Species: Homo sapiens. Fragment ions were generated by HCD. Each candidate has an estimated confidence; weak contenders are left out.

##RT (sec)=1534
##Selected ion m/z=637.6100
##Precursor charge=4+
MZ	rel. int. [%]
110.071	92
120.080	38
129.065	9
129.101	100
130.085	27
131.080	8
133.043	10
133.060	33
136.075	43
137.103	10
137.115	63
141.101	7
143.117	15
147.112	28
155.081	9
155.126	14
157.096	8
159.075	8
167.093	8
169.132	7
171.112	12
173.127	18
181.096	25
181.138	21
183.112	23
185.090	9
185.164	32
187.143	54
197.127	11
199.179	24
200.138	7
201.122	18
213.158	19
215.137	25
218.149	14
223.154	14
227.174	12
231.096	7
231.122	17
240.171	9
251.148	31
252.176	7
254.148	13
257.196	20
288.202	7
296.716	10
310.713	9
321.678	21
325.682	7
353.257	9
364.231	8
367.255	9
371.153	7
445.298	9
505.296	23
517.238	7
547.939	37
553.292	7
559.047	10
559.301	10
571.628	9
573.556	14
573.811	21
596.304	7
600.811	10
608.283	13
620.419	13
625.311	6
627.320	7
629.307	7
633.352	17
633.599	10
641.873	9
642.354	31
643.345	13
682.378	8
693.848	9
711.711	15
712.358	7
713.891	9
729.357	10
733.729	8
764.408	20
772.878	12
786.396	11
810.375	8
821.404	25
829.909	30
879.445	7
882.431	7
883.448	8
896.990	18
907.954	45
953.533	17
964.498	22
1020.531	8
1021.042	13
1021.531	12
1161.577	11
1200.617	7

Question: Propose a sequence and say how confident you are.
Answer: KKHLLIGVSSDRGLC(cam)GAIHSSIAK, confident, 99%

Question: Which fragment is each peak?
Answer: y(1)+ at 147.11, y(2)+ at 218.15, y(5)+ at 505.30, y(6)+ at 642.35, y(6)++ at 321.68, y(15)++ at 786.40, y(16)++ at 829.91, y(17)++ at 879.45, y(18)++ at 907.95, y(19)++ at 964.50, y(20)++ at 1021.04, y(22)+++ at 764.41, y(22)++++ at 573.56, b(2)+ at 257.20, b(2)++ at 129.10, b(5)+ at 620.42, b(5)++ at 310.71, b(6)++ at 367.26, b(8)++ at 445.30, b(17)++ at 896.99, b(18)++ at 953.53, y(1)-NH3+ at 130.09, y(2)-H2O+ at 200.14, y(2)-NH3+ at 201.12, y(16)-NH3++ at 821.40, b(2)-NH3+ at 240.17, prec-NH3++++ at 633.35, internal HLL at 364.23, imm(H) at 110.07, imm(C(cam)) at 133.04, y(22)++++ M+1 at 573.81, prec-NH3++++ M+1 at 633.60